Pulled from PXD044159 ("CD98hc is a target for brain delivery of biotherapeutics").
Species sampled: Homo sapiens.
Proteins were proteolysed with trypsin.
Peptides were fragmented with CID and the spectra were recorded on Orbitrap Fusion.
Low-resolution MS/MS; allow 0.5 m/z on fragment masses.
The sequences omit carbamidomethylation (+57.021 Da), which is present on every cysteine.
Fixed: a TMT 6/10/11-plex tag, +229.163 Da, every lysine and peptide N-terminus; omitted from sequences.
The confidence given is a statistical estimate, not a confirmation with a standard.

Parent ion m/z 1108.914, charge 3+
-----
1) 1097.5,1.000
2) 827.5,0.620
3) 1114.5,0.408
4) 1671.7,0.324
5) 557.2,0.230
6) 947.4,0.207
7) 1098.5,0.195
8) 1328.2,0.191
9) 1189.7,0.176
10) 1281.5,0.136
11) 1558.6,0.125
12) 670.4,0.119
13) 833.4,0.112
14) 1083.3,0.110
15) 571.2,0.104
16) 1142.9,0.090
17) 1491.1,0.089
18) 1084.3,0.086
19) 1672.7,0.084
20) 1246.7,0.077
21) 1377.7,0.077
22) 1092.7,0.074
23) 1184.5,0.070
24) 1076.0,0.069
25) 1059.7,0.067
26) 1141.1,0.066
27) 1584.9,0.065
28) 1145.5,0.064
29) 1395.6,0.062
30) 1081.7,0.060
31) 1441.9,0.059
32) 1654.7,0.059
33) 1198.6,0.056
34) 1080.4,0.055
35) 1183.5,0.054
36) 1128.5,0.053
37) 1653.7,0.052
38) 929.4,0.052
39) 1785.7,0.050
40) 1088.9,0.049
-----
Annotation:
y10: 1097.5
y14²⁺: 827.5
y20²⁺: 1141.1
y22²⁺ +NP: 1246.7
y23²⁺ +Y: 1328.2
y24²⁺ +V: 1377.7
y25²⁺ +Q: 1441.9
y26²⁺ +V: 1491.1
b3 +NVQ: 571.2
b4 +V: 670.4
b5 +Y: 833.4
b6 +N: 947.4
b8 +PT: 1145.5
b13: 1671.7
b17²⁺: 1114.5
b19²⁺ +PA: 1198.6
y10-NH3: 1080.4
y19-H2O²⁺: 1081.7
b8-NH3: 1128.5
b13-NH3: 1654.7
y21²⁺ or b19-H2O²⁺: 1189.7
y10 M+1: 1098.5
b13 M+1: 1672.7
Candidate: NVQVYNPTPNSLDVRWDPAPGPVLQYR
Reliability: 0.90
Molecular formula: C148[13C]4H231N40[15N]O43; Bond coverage: 11 of 26; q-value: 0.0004; Source protein: Collagen alpha-1(XII) chain (COL12A1, Q99715); Position in protein: 1939-1965